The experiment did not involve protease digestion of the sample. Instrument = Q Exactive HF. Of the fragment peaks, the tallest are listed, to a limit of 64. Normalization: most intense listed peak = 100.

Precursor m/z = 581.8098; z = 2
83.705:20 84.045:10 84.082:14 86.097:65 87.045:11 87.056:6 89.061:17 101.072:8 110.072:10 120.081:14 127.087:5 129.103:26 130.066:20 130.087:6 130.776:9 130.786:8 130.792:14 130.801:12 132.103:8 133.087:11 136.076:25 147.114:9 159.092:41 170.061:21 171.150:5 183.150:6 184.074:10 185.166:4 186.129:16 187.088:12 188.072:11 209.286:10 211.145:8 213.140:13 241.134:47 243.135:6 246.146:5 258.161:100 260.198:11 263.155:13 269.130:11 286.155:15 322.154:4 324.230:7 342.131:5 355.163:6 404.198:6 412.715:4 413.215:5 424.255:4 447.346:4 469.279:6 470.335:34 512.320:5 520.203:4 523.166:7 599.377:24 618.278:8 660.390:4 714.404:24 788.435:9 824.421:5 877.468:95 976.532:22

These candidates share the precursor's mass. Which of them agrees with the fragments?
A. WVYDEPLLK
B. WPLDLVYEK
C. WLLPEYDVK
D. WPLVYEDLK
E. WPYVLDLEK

A, peptide WVYDEPLLK. Matched b and y ions stand at 8 for A, 2 for B, 2 for C, 3 for D and 2 for E.

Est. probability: 0.99
Fragment ions:
258.161  a2
877.468  y7
86.097  imm. L/I
159.092  imm. W
470.335  y4
129.103  y1-H2O
136.076  imm. Y
599.377  y5
714.404  y6
976.532  y8
286.155  b2
84.082  imm. K-NH3
260.198  y2
84.045  imm. E-H2O
147.114  y1
211.145  internal PL
324.230  internal PLL
130.087  y1-NH3
183.150  internal PL-CO
342.131  internal DEP